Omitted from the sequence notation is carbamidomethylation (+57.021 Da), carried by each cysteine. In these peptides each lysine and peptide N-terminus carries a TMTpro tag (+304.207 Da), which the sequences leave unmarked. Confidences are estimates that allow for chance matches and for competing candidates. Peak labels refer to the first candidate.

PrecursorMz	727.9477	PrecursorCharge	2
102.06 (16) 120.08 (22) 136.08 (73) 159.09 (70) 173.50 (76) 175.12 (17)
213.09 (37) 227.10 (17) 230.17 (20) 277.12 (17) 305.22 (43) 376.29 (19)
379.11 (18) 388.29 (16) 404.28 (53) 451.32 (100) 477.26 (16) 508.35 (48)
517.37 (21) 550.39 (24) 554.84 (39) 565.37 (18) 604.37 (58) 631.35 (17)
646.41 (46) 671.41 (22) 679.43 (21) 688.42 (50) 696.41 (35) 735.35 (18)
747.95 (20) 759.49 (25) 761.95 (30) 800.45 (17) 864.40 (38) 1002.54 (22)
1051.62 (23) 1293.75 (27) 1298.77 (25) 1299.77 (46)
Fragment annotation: 451.32 (y1 +K), 565.37 (y2 +N), 696.41 (y3 +M), 1051.62 (y6 +LEL), 404.28 (b1 +V), 517.37 (b2 +L), 646.41 (b3 +E), 759.49 (b4 +L), 376.29 (a1), 102.06 (immonium E), 305.22 (cleaved tag)
Assignment: VLELMNK
Match confidence: 0.99
Explained intensity: 30%
Cleavages seen: 6 of 6
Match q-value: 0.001
Protein's organism: Mus musculus
Precursor neutral mass: 1453.881 Da

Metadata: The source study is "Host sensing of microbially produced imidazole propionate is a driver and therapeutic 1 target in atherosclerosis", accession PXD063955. The sample material stems from Mus musculus. Digestion of the proteins employed trypsin. The measurements used Orbitrap Fusion as the mass spectrometer and HCD for fragmentation.